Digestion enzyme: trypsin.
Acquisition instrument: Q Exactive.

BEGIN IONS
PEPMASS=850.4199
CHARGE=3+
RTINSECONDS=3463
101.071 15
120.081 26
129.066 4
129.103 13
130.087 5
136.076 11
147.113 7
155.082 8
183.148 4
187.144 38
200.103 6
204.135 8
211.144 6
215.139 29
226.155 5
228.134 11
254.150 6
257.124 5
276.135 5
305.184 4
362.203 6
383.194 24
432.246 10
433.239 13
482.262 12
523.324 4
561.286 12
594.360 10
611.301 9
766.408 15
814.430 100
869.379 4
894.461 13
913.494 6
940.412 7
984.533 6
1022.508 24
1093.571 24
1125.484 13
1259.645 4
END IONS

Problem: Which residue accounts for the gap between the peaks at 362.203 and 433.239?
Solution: The match is alanine (A): gap 71.036, residue mass 71.037.

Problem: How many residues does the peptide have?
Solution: Residues: 26.

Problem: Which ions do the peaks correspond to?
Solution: 147.11 (y1) | 305.18 (y3) | 362.20 (y4) | 433.24 (y5) | 869.38 (y8) | 940.41 (y9) | 1125.48 (y11) | 211.14 (b2) | 523.32 (b6) | 594.36 (b7) | 766.41 (b9) | 894.46 (b10) | 1093.57 (b12) | 129.10 (y1-H2O) | 130.09 (y1-NH3) | 183.15 (a2) | 200.10 (AGA internal) | 257.12 (GQA internal) | 101.07 (imm(Q)) | 120.08 (imm(F))

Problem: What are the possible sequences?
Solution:
1. IPIAGAAGDQQAALFGQAC(+57.02)FEAGSAK: 99%
Another precursor seems to contribute: TLLNFQAVPGVEVEGK, charge 2, m/z 850.97; its peaks: 204.14 (y2) | 215.14 (b2) | 432.25 (y4) | 561.29 (y5) | 814.43 (y8) | 913.49 (y9) | 984.53 (y10)